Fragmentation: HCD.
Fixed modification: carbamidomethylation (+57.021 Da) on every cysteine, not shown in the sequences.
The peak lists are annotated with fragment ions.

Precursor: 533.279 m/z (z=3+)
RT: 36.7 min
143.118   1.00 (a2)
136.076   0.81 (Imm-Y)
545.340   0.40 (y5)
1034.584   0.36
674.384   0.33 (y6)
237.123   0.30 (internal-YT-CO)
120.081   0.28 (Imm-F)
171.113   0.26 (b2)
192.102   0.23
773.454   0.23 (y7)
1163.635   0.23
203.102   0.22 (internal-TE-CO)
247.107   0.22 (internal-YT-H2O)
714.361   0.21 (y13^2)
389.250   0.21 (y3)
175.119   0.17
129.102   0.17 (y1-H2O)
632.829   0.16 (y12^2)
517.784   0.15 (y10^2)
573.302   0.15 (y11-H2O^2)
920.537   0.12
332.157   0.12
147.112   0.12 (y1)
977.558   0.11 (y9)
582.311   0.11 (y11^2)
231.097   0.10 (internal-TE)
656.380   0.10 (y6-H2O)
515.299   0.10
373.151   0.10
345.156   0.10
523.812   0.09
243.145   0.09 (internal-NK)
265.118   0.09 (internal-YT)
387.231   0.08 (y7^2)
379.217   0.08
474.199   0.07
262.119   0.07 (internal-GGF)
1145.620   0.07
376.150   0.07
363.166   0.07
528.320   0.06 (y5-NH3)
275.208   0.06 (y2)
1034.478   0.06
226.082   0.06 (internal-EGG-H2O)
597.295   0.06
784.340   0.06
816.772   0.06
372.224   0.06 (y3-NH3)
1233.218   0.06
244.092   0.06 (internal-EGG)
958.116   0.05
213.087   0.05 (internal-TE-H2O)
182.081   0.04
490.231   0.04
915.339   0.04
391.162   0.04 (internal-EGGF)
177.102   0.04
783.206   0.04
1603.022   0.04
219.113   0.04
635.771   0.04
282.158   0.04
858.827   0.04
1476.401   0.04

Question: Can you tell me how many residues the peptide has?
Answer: The peptide has 15 residues.

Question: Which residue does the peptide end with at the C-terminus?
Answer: Lysine (K).

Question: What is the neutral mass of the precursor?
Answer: From (m/z − 1.00728) × 3 we get 1596.815 Da.

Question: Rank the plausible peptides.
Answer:
* AVYTEGGFVEGVNKK: almost certain

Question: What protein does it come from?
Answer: Bile salt-activated lipase (CEL, P19835), residues 25 to 39.